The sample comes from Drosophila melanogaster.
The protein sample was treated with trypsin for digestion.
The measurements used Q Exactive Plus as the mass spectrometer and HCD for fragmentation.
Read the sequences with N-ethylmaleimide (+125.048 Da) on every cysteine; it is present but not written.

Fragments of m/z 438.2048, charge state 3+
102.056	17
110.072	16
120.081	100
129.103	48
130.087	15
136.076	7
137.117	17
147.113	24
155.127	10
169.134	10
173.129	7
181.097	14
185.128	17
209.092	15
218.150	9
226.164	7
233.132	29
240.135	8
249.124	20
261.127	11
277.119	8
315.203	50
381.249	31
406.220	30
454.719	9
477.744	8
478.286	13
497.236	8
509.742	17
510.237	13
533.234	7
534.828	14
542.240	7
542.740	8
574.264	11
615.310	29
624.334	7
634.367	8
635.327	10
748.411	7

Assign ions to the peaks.
* 185.128 = y1
* 381.249 = y3
* 624.334 = y5
* 454.719 = y7++
* 277.119 = b2
* 542.240 = b4
* 509.742 = y8-H2O++
* 510.237 = y8-NH3++
* 574.264 = y9-H2O++
* 249.124 = a2
* 102.056 = E immonium
* 110.072 = H immonium
* 120.081 = F immonium

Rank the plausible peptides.
FEQHM[Oxidation]NEPVR[Label:13C(6)15N(4)]
Assignment confidence: 99%

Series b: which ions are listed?
b2 and b4.

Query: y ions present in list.
y1, y3, y5 and y7.